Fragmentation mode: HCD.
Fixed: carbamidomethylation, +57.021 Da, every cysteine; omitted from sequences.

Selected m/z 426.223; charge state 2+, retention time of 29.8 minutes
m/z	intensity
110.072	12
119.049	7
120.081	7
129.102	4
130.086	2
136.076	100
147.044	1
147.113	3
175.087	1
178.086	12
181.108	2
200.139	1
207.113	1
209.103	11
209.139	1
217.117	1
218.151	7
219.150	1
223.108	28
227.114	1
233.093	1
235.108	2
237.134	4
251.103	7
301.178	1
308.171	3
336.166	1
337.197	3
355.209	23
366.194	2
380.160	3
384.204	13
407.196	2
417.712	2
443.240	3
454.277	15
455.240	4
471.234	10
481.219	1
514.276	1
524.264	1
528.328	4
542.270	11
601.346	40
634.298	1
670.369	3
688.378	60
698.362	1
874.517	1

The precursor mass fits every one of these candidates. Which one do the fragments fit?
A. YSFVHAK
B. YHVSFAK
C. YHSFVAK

A, namely YSFVHAK. b and y ions matched: 9 for A, 4 for B and 4 for C.

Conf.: 99%
Annotated peaks: 136.076 (imm Y) | 688.378 (y6) | 601.346 (y5) | 223.108 (a2) | 355.209 (y3) | 454.277 (y4) | 384.204 (int FVH) | 110.072 (imm H) | 209.103 (int HA) | 471.234 (int SFVH) | 120.081 (imm F) | 251.103 (b2) | 218.151 (y2) | 237.134 (int VH) | 455.240 (int FVHA) | 129.102 (y1-H2O) | 308.171 (int VHA) | 670.369 (y6-H2O) | 337.197 (y3-H2O) | 380.160 (b3-H2O) | 147.113 (y1) | 130.086 (y1-NH3) | 417.712 (precursor-NH3(2+)) | 235.108 (int SF) | 181.108 (int HA-CO) | 207.113 (int SF-CO) | 209.139 (int VH-CO) | 233.093 (b2-H2O) | 301.178 (y5(2+)) | 634.298 (b5) | 200.139 (y2-H2O)